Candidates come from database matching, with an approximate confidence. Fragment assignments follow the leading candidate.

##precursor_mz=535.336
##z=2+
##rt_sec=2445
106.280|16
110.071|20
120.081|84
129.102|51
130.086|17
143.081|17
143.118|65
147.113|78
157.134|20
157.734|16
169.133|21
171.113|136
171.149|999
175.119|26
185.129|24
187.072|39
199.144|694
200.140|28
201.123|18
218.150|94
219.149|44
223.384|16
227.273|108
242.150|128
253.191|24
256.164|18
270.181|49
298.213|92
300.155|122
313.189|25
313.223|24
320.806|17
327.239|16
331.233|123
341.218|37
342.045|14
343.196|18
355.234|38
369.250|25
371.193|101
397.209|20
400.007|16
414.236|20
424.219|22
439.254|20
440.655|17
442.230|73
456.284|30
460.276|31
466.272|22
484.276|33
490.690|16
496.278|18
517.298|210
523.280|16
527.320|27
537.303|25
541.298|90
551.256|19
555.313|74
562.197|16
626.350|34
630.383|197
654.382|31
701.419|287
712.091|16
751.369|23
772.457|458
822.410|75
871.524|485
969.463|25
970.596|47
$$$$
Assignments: 147.113 [y(1)]; 218.150 [y(2)]; 331.233 [y(3)]; 460.276 [y(4)]; 517.298 [y(5)]; 630.383 [y(6)]; 701.419 [y(7)]; 772.457 [y(8)]; 871.524 [y(9)]; 970.596 [y(10)]; 199.144 [b(2)]; 298.213 [b(3)]; 369.250 [b(4)]; 129.102 [y(1)-H2O]; 130.086 [y(1)-NH3]; 200.140 [y(2)-H2O]; 201.123 [y(2)-NH3]; 313.223 [y(3)-H2O]; 171.149 [a(2)]; 143.081 [int AA]; 143.118 [int VA-CO]; 157.134 [int AL-CO]; 171.113 [int VA]; 185.129 [int AL]; 187.072 [int GE]; 242.150 [int VAA]; 256.164 [int AAL]; 270.181 [int VVA]; 300.155 [int LGE]; 313.189 [int AALG]; 341.218 [int VVAA]; 355.234 [int VAAL]; 371.193 [int ALGE]
ID: VVVAALGELAK [0.99]
Modifications: none
Molecular formula: C49H88N12O14
Theoretical neutral mass: 1068.6543 Da
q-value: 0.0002
Measured neutral mass: 1068.657 Da
Specificity: one end was not made by the enzyme

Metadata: The protease here was trypsin. Fragment ions were generated by HCD.